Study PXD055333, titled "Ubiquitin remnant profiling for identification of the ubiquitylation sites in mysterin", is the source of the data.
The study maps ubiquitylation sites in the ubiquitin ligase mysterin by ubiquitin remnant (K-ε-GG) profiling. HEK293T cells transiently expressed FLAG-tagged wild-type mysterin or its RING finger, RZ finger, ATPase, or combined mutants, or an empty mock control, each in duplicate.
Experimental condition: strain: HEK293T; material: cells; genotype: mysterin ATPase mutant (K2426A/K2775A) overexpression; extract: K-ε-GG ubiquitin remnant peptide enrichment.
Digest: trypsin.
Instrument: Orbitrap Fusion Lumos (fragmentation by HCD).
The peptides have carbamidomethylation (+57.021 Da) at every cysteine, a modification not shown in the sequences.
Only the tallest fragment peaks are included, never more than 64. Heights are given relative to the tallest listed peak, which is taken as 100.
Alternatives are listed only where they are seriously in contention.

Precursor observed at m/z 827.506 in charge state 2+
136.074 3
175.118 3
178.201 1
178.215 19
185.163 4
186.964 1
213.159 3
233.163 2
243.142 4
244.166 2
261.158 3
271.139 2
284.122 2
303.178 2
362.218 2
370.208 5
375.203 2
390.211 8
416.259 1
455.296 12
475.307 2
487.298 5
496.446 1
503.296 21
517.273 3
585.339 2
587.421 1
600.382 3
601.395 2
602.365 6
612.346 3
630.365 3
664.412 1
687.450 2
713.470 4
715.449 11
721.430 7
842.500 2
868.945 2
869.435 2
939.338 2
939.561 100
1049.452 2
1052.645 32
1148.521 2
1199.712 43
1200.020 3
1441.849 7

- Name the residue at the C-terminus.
  Arginine, R.

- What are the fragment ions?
  939.56: y8
1199.71: y10
1052.65: y9
503.30: int K(+114.04)FL
455.30: b3
715.45: b5
390.21: int K(+114.04)F
721.43: y11++
1441.85: y11
602.37: b4
487.30: y4
713.47: y6
185.16: a2
600.38: y5
213.16: b2
261.16: int FL
175.12: y1
233.16: int FL-CO
585.34: b4-NH3
362.22: int K(+114.04)F-CO
687.45: a5
842.50: y7
303.18: y2
416.26: y3

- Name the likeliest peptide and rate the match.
  LVK(+114.04)FLPEILALQR
Estimated confidence: near certain